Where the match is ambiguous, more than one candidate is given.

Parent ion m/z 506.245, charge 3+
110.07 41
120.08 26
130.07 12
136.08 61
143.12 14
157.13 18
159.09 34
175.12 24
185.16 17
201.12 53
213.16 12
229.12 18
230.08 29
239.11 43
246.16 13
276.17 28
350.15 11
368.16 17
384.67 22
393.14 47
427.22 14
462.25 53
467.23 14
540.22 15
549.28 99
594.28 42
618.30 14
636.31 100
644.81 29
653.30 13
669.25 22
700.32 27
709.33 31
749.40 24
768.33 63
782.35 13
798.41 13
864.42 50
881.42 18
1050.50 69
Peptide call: VETHWDLSSWTR
Probability correct: 99%
Modifications: none
Cleavages seen: 11 of 11
Source protein: PH domain-containing protein (F2P81_006709, A0A6A4TD49)
Position in protein: 258-269
Taxon: Scophthalmus maximus
Measured neutral mass: 1515.713 Da
Stretches of unproven order: none
Assigned peaks: {"imm. H": 110.07, "imm. W": 159.09, "y1+": 175.12, "a2+": 201.12, "b2+": 229.12, "int TH": 239.11, "y2+": 276.17, "int ETH-H2O": 350.15, "int ETH": 368.16, "b6++": 384.67, "y3+": 462.25, "b4+": 467.23, "int THWD": 540.22, "y4+": 549.28, "y9++": 594.28, "y5-H2O+": 618.30, "y5+": 636.31, "y10++": 644.81, "b5+": 653.30, "y11-H2O++": 700.32, "y11++": 709.33, "y6+": 749.40, "b6+": 768.33, "y7+": 864.42, "b7+": 881.42, "y8+": 1050.50}

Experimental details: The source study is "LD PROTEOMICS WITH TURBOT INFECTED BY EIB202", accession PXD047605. The sample derives from Scophthalmus maximus. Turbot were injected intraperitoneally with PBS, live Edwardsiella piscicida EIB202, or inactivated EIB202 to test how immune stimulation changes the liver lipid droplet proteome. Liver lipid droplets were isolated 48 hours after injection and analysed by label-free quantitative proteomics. Sample conditions: material: liver lipid droplets; time: 48 hours post-injection; treatment: PBS injection (control). The peptides result from digestion with trypsin. Precursors were fragmented using HCD; instrument: Q Exactive HF.